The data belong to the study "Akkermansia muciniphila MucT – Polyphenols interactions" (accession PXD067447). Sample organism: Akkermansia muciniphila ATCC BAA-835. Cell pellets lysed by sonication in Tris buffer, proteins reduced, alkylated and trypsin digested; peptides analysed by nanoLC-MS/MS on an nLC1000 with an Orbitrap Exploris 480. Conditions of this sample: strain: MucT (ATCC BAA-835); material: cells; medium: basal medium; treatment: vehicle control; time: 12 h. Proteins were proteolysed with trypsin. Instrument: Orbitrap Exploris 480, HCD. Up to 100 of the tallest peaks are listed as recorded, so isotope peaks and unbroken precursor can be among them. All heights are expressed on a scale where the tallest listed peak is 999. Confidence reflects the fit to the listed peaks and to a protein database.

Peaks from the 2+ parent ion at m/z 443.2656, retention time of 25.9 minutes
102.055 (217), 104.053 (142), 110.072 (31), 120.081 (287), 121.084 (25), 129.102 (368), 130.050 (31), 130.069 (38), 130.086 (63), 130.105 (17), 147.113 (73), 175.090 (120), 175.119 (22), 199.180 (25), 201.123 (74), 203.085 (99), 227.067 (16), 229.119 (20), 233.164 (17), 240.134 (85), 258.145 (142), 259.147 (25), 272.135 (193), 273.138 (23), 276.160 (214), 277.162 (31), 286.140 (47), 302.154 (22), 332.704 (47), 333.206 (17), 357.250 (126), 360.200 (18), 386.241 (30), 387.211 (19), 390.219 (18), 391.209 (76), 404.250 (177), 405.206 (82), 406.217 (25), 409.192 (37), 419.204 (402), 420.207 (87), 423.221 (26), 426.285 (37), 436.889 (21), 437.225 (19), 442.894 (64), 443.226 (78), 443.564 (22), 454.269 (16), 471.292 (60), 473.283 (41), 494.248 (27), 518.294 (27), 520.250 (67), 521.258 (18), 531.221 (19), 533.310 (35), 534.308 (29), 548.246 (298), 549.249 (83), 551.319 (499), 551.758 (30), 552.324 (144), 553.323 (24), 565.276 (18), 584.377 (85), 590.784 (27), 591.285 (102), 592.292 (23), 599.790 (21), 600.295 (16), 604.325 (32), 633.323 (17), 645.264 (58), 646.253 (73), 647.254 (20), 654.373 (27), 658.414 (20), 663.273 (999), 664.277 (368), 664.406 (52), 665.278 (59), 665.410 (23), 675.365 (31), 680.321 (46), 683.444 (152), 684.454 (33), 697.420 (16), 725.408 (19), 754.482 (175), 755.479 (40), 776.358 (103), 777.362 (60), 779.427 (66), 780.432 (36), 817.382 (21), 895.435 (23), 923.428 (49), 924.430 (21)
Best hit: MAVLNPLK
Conf.: 99%
Other candidates: none
PTMs: none
Molecular formula: C40H72N10O10S
Calculated monoisotopic mass: 884.5154 Da
Mass error: +1.5 ppm
Intensity explained: 19%
Cleavages seen: 6 of 7
Source protein: Glutamine--tRNA ligase (glnS, B2UNE7)
Location: 345-352
Protein's organism: Akkermansia muciniphila
Observed mass: 884.517 Da
Residues the ladder does not order: P6-L7
Assigned peaks:
  104.053 imm(M)
  129.102 y1-H2O
  130.086 y1-NH3
  147.113 y1
  175.090 a2
  203.085 b2
  302.154 b3
  357.250 y3
  454.269 y4-NH3
  471.292 y4
  584.377 y5
  683.444 y6
  684.454 y6 13C
  754.482 y7
  755.479 y7 13C
Likely co-fragmented peptide: RDFEDIFKEK (3+, m/z 442.90): b2 272.135, y3 404.250, b3 419.204, b4 548.246, y4 551.319, b5 663.273, y5 664.406, b6 776.358, y6 779.427, b7 923.428